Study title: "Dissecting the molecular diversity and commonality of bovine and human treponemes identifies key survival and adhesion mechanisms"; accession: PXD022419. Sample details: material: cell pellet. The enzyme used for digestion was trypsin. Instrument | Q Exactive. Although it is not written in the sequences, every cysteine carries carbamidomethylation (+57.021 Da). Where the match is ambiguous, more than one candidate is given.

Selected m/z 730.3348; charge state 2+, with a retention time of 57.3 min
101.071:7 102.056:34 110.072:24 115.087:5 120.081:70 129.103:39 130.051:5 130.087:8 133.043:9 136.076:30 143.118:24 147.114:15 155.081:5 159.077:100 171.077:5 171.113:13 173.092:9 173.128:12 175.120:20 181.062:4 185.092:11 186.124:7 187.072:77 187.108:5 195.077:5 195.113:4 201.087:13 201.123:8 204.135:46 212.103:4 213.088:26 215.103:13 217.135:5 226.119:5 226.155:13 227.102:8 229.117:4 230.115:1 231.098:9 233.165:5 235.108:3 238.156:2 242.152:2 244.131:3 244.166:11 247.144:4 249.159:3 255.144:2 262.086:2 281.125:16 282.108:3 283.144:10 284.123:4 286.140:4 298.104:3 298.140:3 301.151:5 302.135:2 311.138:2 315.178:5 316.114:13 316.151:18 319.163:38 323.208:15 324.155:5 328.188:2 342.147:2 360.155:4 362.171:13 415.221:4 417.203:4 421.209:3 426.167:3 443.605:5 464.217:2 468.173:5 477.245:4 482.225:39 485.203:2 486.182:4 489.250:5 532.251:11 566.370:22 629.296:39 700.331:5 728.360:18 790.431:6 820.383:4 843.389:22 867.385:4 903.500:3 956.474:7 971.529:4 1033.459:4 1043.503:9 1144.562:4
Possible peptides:
1) DAETSIDVFYDGK (near certain)
Monoisotopic mass: 1458.6515 Da
Share of listed intensity explained: 69%
Cleavages seen: 11 of 12
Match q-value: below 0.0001
From protein: pyridoxal kinase (HMPREF9195_00543, A0AA87THB8)
Residues: 183-195
Fragment annotation: imm. E = 102.06 | imm. F = 120.08 | y1-H2O = 129.10 | y1-NH3 = 130.09 | imm. Y = 136.08 | y1 = 147.11 | a2 = 159.08 | internal AE-CO = 173.09 | internal SI-CO = 173.13 | y2-H2O = 186.12 | b2 = 187.07 | y2-NH3 = 187.11 | internal AE = 201.09 | internal SI = 201.12 | y2 = 204.14 | internal ET-H2O = 213.09 | internal DV = 215.10 | internal ID = 229.12 | internal ET = 231.10 | internal VF = 247.14 | internal FY-CO = 283.14 | b3-H2O = 298.10 | internal SID-H2O = 298.14 | y3-H2O = 301.15 | y3-NH3 = 302.14 | internal FY = 311.14 | b3 = 316.11 | internal SID = 316.15 | y3 = 319.16 | internal IDV = 328.19 | internal DVF = 362.17 | internal SIDV = 415.22 | internal FYD = 426.17 | y4-H2O = 464.22 | y4 = 482.23 | b5-H2O = 486.18 | y5 = 629.30 | y6 = 728.36 | y7 = 843.39 | y8 = 956.47 | y9 = 1043.50 | y10 = 1144.56